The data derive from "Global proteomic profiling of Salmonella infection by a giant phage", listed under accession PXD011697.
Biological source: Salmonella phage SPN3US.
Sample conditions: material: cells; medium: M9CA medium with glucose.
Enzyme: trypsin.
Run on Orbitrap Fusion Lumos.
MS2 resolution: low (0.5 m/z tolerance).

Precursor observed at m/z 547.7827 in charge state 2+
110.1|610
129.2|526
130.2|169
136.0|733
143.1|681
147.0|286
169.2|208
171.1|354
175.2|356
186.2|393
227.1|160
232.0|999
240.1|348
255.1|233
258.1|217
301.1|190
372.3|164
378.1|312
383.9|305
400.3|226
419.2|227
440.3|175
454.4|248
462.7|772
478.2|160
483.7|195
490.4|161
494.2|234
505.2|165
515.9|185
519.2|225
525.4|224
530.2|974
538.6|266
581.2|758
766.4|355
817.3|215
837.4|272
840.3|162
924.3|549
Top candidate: GLSAK[+57.0215]SFDGR
Conf.: highly likely, 90%
Molecular formula: C46H75N15O16; Calculated mass: 1093.5516 Da; Explained intensity: 51%; Cleavages seen: 8 of 9; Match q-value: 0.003; Stretches of unproven order: F7-D8
Fragment assignments: a2 143.1; b2 171.1; y1 175.2; y2 232.0; b3-18 240.1; b3 258.1; a4 301.1; y6^2+ 383.9; y7^2+ 419.2; y8^2+ 462.7; y4 494.2; y9^2+ 519.2; p-18^2+ 538.6; y5 581.2; y6 766.4; y7 837.4; y8 924.3